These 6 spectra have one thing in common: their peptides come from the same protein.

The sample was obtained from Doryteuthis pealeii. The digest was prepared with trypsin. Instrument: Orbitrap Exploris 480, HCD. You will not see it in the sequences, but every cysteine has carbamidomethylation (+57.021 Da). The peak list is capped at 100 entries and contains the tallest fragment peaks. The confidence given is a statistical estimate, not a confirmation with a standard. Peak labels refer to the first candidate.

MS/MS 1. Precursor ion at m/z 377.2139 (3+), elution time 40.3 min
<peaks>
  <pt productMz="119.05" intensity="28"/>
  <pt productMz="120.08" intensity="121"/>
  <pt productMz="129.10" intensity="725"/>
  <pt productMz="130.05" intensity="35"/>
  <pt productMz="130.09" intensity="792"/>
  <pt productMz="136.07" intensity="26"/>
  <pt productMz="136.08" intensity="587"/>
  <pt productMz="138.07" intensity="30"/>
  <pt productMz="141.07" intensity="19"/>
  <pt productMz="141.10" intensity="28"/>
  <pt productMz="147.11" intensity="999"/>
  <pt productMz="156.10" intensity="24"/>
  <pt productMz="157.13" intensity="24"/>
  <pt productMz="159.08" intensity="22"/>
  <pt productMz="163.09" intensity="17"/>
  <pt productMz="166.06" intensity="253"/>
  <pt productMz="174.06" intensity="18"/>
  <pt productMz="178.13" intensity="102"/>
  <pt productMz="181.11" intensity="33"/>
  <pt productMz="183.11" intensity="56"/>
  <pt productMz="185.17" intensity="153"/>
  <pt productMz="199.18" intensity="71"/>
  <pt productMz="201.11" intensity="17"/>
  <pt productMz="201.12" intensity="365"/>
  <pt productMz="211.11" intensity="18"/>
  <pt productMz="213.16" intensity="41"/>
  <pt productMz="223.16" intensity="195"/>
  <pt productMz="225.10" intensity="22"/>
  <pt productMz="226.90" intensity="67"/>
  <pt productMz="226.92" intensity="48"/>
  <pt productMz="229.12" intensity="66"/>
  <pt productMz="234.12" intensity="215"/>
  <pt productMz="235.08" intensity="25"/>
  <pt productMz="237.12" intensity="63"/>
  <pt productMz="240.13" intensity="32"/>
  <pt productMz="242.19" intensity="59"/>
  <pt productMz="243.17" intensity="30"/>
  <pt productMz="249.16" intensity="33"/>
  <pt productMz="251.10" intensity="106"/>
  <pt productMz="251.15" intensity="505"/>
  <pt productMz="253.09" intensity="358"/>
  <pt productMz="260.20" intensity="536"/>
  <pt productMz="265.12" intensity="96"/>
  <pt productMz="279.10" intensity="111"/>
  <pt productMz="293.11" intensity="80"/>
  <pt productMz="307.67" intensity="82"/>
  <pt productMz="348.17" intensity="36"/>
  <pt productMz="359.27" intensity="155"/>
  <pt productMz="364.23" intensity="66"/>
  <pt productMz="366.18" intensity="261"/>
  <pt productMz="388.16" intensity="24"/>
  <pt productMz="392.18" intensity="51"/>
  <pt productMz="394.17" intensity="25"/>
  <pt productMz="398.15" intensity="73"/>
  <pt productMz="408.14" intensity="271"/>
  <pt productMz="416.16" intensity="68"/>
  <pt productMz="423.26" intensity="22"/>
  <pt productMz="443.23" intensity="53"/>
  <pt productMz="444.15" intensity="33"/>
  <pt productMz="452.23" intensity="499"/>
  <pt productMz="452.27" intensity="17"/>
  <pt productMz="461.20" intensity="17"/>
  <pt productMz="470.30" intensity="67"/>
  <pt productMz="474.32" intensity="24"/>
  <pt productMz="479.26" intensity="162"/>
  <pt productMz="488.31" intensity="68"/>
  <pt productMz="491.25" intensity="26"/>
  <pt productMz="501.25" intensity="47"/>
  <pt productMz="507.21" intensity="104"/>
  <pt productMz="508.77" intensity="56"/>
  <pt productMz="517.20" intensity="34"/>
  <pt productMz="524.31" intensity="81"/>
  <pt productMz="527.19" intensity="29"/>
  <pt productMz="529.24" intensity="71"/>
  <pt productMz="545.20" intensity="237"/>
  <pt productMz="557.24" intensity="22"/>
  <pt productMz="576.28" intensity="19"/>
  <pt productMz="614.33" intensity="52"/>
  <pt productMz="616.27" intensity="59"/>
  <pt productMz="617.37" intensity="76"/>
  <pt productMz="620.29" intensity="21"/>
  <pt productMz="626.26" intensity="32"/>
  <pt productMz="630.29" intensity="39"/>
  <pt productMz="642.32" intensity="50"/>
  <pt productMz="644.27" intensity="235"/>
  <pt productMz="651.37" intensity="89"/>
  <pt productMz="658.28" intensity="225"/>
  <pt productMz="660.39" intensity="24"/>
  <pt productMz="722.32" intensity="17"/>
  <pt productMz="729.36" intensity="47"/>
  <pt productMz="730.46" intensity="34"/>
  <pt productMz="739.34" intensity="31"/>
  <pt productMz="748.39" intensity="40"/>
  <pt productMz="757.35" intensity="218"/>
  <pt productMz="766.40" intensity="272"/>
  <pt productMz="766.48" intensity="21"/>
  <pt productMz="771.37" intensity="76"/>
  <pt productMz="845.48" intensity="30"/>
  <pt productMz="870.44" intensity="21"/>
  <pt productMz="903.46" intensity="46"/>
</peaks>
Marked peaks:
147.11 y1 +K
260.20 y2 +L
359.27 y3 +V
488.31 y4 +E
651.37 y5 +Y
766.40 y6 +D
903.46 y7 +H
452.23 y7^2
508.77 y8^2 +L
364.23 b3 +ILH
479.26 b4 +D
240.13 b4^2
642.32 b5 +Y
771.37 b6 +E
870.44 b7 +V
129.10 y1-H2O
130.09 y1-NH3
242.19 y2-H2O
243.17 y2-NH3
470.30 y4-H2O
748.39 y6-H2O
443.23 y7-H2O^2
199.18 a2
614.33 a5
185.17 int VL-CO
201.12 int EV-CO
211.11 int EV-H2O
213.16 int VL
223.16 int LH-CO
225.10 int HD-CO
229.12 int EV
251.10 int DY-CO
251.15 int LH
253.09 int HD
265.12 int YE-CO
279.10 int DY
293.11 int YE
366.18 int LHD
392.18 int YEV
408.14 int DYE
416.16 int HDY
507.21 int DYEV
529.24 int LHDY
545.20 int HDYE
136.08 imm. Y
Possible peptides:
  ILHDYEVLK (very strong, 99%)

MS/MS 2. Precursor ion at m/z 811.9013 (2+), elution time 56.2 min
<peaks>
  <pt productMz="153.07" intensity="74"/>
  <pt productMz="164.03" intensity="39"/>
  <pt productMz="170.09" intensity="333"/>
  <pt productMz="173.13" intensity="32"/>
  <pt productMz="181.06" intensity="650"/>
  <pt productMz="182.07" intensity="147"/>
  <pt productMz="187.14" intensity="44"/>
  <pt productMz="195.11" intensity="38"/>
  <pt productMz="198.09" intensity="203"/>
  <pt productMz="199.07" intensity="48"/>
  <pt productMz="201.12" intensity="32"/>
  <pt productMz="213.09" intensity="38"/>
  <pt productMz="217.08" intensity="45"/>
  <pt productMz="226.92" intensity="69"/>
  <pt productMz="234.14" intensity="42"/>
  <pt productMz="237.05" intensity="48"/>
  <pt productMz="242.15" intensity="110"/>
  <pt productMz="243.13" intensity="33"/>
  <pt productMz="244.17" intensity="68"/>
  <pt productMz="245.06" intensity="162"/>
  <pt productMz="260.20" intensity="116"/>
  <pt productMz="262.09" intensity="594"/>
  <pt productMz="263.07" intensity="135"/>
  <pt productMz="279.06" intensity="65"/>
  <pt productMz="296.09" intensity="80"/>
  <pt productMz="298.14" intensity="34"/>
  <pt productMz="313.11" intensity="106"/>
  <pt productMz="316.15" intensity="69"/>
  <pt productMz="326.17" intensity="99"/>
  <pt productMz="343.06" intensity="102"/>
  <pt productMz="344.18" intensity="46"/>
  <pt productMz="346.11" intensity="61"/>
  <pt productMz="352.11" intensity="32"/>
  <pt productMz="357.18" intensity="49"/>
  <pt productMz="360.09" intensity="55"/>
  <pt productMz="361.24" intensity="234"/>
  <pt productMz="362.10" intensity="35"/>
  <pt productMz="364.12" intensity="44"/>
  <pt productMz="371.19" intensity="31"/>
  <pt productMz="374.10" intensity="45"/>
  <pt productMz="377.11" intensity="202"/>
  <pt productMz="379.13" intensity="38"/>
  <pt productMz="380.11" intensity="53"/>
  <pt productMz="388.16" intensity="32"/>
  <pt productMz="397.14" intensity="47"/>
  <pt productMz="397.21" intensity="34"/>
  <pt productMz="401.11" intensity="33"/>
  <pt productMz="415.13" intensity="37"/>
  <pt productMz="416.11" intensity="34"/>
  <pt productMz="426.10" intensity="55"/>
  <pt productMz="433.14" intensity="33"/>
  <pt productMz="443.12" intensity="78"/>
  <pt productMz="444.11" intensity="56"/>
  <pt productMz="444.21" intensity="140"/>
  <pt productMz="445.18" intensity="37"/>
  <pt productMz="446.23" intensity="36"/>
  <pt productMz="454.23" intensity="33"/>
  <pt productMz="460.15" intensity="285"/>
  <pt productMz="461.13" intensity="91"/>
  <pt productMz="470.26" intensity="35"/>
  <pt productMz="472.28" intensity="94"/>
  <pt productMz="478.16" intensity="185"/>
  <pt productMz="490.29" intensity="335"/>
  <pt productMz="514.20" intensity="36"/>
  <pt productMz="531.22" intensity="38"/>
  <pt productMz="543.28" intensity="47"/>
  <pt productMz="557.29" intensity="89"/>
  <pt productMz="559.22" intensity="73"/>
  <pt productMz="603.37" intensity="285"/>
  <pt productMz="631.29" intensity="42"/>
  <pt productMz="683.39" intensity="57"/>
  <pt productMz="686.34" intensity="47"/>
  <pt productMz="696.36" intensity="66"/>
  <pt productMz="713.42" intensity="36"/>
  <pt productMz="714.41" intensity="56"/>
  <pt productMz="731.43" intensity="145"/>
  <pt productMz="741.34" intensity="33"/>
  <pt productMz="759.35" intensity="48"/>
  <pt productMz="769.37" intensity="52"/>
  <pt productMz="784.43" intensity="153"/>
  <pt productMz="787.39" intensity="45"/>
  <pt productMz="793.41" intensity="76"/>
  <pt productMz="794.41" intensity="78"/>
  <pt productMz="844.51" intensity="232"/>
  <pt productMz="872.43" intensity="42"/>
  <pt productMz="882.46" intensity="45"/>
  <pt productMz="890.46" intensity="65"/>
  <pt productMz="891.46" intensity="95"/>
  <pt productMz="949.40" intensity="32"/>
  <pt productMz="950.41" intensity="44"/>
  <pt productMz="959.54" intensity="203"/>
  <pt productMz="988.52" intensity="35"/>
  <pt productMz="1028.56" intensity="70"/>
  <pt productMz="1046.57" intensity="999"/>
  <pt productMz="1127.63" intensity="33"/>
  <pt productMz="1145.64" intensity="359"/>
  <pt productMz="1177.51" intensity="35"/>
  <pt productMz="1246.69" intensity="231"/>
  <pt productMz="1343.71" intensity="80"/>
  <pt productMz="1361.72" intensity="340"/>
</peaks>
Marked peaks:
260.20 y2 +LK
361.24 y3 +T
490.29 y4 +E
603.37 y5 +I
731.43 y6 +Q
844.51 y7 +L
959.54 y8 +D
1046.57 y9 +S
1145.64 y10 +V
1246.69 y11 +T
1361.72 y12 +D
262.09 b2 +NM[+15.9949]
377.11 b3 +D
478.16 b4 +T
472.28 y4-H2O
713.42 y6-H2O
714.41 y6-NH3
1028.56 y9-H2O
1127.63 y10-H2O
1343.71 y12-H2O
198.09 b2-CH4SO
245.06 b2-NH3
313.11 b3-CH4SO
360.09 b3-NH3
460.15 b4-H2O
461.13 b4-NH3
559.22 b5-H2O
173.13 int TV-CO
199.07 int DT-H2O
201.12 int TV
217.08 int DT
242.15 int LQ
243.13 int IE
263.07 int M[+15.9949]D
298.14 int DTV-H2O
316.15 int DTV
326.17 int IET-H2O
344.18 int IET
346.11 int M[+15.9949]DT-H2O
357.18 int DLQ
364.12 int M[+15.9949]DT
371.19 int QIE
444.21 int SDLQ
470.26 int DLQI
Possible peptides:
  NM[+15.9949]DTVSDLQIETLK (very strong, 99%)

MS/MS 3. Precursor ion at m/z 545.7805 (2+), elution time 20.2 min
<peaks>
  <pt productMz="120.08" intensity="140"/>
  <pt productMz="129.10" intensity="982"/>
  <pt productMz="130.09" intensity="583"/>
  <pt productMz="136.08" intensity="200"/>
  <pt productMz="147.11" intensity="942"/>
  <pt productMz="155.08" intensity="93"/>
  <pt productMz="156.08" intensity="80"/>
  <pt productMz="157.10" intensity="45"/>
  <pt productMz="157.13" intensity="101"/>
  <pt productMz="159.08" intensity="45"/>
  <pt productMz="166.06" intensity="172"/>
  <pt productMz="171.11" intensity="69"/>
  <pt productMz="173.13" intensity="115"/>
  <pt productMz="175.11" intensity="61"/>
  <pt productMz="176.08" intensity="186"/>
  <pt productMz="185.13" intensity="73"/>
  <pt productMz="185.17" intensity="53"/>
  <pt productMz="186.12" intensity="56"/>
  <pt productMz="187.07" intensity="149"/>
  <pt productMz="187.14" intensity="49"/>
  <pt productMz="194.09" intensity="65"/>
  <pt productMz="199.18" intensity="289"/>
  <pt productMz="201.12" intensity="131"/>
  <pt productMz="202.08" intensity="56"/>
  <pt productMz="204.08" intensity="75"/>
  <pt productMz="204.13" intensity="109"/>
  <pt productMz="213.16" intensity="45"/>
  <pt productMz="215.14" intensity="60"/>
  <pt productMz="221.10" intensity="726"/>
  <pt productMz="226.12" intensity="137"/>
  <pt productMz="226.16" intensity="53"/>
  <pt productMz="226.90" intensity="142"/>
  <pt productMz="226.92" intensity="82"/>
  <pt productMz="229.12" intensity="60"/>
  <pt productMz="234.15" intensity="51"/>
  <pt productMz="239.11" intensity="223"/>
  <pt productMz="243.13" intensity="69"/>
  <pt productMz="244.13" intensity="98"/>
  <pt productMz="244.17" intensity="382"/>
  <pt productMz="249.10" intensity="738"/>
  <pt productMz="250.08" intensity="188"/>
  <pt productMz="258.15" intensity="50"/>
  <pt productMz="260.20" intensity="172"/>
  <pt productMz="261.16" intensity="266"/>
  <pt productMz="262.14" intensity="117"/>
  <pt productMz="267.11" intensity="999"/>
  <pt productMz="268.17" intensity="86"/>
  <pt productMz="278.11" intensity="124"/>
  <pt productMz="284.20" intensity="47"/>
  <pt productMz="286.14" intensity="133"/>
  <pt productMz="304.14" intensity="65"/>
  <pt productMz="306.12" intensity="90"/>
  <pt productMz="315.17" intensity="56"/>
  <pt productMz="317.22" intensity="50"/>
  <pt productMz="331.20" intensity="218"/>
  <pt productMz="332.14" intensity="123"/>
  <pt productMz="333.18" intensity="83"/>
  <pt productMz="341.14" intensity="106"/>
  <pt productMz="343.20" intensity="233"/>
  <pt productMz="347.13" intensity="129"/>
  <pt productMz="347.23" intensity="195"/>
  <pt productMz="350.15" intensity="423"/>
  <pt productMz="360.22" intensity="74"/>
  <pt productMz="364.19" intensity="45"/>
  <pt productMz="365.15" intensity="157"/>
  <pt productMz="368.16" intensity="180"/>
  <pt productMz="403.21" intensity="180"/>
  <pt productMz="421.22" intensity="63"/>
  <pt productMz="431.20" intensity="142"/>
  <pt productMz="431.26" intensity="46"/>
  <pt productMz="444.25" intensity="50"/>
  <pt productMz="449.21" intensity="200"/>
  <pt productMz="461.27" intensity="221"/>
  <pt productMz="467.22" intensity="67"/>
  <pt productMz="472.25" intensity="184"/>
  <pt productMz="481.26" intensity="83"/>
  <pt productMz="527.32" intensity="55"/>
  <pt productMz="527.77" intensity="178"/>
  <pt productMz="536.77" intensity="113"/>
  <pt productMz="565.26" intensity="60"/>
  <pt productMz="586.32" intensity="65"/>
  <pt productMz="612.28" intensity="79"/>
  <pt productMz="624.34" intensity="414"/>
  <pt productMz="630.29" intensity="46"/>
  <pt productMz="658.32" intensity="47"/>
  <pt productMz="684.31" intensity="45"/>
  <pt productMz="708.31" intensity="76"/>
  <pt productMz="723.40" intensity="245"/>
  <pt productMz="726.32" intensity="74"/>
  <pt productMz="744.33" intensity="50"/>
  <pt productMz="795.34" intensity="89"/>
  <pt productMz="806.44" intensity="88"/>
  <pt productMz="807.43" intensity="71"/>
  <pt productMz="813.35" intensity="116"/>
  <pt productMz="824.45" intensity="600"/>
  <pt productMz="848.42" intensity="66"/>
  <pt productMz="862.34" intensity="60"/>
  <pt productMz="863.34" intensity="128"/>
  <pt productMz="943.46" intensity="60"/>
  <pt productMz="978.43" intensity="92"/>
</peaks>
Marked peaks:
147.11 y1 +K
260.20 y2 +L
347.23 y3 +S
461.27 y4 +N
624.34 y5 +Y
723.40 y6 +V
824.45 y7 +T
481.26 y8^2 +H
267.11 b2 +EH
368.16 b3 +T
467.22 b4 +V
630.29 b5 +Y
744.33 b6 +N
129.10 y1-H2O
130.09 y1-NH3
444.25 y4-NH3
806.44 y7-H2O
807.43 y7-NH3
472.25 y8-H2O^2
249.10 b2-H2O
350.15 b3-H2O
449.21 b4-H2O
612.28 b5-H2O
726.32 b6-H2O
813.35 b7-H2O
239.11 a2
536.77 prec-H2O^2
173.13 int TV-CO
201.12 int TV
202.08 int NS
278.11 int YN
315.17 int NSL
347.13 int YNS-H2O
364.19 int TVY
365.15 int YNS
136.08 imm. Y
Possible peptides:
  EHTVYNSLK (very strong, 99%)

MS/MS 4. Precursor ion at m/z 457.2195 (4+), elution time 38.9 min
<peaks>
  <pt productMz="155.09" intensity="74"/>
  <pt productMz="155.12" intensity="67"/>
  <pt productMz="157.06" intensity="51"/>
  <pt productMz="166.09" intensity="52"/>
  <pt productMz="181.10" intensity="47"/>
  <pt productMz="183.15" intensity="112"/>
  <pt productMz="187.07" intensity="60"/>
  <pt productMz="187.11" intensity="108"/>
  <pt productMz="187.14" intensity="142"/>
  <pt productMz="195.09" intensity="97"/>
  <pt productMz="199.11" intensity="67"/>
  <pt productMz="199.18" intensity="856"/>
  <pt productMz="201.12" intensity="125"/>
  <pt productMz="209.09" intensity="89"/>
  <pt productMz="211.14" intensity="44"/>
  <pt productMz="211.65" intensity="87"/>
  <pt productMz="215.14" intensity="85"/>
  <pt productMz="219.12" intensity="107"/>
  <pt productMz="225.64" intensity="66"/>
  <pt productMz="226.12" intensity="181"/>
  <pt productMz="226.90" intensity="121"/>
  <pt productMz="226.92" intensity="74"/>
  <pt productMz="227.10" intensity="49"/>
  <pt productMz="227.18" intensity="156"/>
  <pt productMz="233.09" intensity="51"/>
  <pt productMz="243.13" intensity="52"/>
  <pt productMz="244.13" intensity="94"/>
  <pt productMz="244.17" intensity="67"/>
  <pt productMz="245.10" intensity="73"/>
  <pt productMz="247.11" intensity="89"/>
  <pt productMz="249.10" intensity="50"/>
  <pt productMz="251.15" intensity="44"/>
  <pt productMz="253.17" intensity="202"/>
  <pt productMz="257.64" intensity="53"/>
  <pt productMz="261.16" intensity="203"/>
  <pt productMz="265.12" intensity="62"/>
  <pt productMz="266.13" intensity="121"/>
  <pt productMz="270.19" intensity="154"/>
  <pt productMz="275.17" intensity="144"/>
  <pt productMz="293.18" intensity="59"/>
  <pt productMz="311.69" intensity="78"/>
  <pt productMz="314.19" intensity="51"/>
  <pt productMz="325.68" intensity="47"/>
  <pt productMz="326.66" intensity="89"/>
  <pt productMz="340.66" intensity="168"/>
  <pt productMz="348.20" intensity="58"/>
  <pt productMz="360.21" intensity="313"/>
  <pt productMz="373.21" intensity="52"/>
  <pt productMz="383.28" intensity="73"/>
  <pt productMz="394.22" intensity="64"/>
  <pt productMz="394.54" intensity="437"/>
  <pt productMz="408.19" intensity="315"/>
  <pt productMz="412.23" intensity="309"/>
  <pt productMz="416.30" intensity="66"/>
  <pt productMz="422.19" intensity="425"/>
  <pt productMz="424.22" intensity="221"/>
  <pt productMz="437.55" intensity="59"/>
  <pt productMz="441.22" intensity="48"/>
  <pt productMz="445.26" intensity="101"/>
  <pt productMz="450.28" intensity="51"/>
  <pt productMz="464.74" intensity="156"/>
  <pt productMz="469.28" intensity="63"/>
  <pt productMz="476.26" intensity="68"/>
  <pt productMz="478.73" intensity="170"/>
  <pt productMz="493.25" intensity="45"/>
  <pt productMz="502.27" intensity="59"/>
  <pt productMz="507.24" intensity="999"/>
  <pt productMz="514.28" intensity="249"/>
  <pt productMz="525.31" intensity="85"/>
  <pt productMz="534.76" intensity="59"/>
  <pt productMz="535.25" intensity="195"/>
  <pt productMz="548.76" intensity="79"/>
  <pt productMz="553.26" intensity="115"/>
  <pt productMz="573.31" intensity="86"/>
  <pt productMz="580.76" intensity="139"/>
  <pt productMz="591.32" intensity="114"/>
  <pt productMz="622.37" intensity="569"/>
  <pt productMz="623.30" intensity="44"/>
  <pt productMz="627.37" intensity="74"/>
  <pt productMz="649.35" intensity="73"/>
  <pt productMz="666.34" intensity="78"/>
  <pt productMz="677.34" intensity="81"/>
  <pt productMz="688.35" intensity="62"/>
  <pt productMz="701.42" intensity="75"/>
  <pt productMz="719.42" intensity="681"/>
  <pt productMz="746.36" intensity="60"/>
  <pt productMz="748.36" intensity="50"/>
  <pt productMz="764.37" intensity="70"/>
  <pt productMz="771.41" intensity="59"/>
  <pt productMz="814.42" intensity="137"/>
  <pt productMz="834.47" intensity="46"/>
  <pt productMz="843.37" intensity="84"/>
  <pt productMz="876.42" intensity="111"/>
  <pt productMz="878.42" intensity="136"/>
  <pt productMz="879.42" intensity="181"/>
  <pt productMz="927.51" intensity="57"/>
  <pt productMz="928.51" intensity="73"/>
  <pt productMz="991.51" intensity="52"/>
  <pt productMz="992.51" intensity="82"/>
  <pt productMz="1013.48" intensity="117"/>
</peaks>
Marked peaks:
261.16 y2 +NK
424.22 y3 +Y
553.26 y4 +E
666.34 y5 +L
266.13 b2 +HQ
340.66 b5^2 +ERE
843.37 b6 +Y
422.19 b6^2
478.73 b7^2 +L
1013.48 b8 +G
507.24 b8^2
580.76 b9^2 +M[+15.9949]
244.13 y2-NH3
535.25 y4-H2O
249.10 b2-NH3
441.22 prec-CH4SO^4
Possible peptides:
  HQEREYLGM[+15.9949]LEYNK (very strong, 99%)

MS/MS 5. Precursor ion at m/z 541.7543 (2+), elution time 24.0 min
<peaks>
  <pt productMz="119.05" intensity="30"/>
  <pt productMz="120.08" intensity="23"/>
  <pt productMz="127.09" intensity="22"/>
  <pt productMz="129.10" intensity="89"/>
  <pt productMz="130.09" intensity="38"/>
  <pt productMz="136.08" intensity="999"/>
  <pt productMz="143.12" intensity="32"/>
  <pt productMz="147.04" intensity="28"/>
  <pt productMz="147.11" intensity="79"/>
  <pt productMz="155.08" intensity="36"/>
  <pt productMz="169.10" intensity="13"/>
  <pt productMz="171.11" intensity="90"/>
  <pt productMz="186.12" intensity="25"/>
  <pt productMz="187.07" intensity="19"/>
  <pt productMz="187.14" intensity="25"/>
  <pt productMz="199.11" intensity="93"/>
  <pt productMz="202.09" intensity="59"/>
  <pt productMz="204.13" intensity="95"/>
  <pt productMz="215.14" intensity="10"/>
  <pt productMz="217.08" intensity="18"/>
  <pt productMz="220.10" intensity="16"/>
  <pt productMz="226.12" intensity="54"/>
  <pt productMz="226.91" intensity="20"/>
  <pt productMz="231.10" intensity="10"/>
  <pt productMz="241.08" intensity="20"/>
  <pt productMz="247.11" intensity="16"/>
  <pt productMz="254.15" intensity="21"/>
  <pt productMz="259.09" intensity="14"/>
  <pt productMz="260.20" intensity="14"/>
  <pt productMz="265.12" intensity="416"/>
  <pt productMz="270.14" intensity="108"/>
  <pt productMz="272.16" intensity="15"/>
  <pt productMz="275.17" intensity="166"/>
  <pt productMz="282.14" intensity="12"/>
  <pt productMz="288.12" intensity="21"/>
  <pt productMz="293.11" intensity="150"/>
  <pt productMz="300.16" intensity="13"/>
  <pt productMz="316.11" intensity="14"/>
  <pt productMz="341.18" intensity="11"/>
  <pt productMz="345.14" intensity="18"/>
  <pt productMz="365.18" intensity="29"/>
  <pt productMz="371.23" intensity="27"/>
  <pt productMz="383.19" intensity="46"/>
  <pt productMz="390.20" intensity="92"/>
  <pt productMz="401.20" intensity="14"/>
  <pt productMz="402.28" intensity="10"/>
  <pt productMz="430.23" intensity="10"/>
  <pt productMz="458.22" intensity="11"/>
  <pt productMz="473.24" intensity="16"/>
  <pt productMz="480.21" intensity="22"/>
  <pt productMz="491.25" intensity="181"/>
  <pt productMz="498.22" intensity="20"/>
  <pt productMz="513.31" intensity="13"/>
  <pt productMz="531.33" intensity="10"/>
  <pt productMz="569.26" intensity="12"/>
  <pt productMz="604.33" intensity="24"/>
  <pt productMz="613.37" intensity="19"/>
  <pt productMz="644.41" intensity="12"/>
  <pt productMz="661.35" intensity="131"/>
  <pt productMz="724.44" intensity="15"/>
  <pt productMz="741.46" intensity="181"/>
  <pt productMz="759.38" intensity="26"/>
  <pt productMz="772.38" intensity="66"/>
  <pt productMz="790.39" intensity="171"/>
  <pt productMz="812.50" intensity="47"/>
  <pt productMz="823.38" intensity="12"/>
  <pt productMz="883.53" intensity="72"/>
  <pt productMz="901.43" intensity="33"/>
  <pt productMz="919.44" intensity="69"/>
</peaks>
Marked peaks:
147.11 y1 +K
204.13 y2 +G
275.17 y3 +A
390.20 y4 +D
491.25 y5 +T
604.33 y6 +I
661.35 y7 +G
790.39 y8 +E
919.44 y9 +E
293.11 b2 +YE
129.10 y1-H2O
130.09 y1-NH3
186.12 y2-H2O
473.24 y5-H2O
772.38 y8-H2O
901.43 y9-H2O
265.12 a2
143.12 int GI-CO
171.11 int GI
187.07 int EG
187.14 int IT-CO
215.14 int IT
217.08 int TD
231.10 int EE-CO
241.08 int EE-H2O
254.15 int GIT-H2O
259.09 int EE
272.16 int GIT
282.14 int EGI-H2O
288.12 int TDA
300.16 int EGI
316.11 int EEG
345.14 int TDAG
401.20 int EGIT
136.08 imm. Y
Possible peptides:
  YEEGITDAGK (very strong, 99%)

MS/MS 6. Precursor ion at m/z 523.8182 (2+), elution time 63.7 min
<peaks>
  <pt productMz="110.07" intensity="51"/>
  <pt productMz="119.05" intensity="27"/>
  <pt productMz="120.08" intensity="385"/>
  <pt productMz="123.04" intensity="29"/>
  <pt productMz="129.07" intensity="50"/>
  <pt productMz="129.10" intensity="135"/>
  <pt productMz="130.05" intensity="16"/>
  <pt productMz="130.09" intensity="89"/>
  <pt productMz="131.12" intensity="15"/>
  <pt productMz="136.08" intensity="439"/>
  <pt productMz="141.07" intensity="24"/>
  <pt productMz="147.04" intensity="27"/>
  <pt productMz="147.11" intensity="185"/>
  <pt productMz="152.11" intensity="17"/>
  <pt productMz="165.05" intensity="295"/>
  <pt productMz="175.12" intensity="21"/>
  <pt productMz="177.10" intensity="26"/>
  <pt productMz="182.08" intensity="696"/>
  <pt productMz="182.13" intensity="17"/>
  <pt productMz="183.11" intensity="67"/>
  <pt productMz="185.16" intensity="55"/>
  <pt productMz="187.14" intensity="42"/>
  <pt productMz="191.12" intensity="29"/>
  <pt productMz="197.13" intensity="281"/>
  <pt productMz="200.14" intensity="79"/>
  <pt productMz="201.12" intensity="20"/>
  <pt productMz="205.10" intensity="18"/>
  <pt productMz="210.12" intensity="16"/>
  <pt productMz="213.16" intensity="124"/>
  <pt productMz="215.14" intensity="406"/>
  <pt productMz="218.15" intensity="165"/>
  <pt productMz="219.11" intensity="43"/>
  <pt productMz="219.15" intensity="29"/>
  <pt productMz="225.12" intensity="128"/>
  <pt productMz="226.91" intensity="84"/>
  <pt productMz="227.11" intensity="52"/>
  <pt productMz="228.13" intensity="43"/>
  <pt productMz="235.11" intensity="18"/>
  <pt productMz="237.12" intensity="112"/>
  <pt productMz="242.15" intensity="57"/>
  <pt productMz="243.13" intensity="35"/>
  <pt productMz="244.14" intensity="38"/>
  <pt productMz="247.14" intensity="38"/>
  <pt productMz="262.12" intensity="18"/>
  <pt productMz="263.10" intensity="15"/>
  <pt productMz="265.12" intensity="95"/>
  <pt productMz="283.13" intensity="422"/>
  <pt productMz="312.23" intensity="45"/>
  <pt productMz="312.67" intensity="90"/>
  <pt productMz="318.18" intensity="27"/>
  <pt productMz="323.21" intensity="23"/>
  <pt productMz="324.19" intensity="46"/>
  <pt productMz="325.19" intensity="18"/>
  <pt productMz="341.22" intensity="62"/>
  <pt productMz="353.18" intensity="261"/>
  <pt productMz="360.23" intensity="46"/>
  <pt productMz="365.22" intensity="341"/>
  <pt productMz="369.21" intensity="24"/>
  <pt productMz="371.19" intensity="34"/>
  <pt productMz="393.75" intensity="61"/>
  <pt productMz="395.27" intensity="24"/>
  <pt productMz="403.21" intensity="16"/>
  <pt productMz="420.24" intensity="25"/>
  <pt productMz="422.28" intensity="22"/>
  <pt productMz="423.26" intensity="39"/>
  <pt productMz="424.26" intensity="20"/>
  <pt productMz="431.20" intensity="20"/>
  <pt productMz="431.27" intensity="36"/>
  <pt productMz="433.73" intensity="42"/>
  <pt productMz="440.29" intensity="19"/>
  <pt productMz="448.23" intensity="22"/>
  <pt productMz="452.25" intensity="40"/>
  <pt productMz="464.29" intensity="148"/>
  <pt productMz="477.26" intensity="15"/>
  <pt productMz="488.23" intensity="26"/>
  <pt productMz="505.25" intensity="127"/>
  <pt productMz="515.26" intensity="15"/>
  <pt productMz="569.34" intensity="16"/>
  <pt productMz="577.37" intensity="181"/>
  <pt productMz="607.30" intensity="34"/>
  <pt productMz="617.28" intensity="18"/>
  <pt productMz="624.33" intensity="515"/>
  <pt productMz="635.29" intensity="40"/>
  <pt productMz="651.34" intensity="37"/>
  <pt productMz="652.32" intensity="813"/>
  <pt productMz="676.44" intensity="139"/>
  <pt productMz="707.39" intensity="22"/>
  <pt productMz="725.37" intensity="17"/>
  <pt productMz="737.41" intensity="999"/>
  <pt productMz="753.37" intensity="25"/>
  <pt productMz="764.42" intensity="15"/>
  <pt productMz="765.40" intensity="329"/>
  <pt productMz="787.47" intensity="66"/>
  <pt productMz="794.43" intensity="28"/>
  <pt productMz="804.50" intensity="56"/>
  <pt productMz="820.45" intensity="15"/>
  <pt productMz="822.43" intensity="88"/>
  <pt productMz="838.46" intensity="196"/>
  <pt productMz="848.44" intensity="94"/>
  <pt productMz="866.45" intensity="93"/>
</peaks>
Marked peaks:
147.11 y1 +K
218.15 y2 +A
365.22 y3 +F
464.29 y4 +V
577.37 y5 +L
676.44 y6 +V
804.50 y7 +Q
243.13 b2 +EL
371.19 b3 +Q
129.10 y1-H2O
130.09 y1-NH3
200.14 y2-H2O
201.12 y2-NH3
787.47 y7-NH3
225.12 b2-H2O
353.18 b3-H2O
452.25 b4-H2O
215.14 a2
312.23 int VLV
318.18 int VFA
341.22 int LQV
360.23 int LVF
431.27 int LVFA
440.29 int QVLV
120.08 imm. F
Possible peptides:
  ELQVLVFAK (very strong, 99%)

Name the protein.
Myosin heavy chain V (MyoV, Q9U487).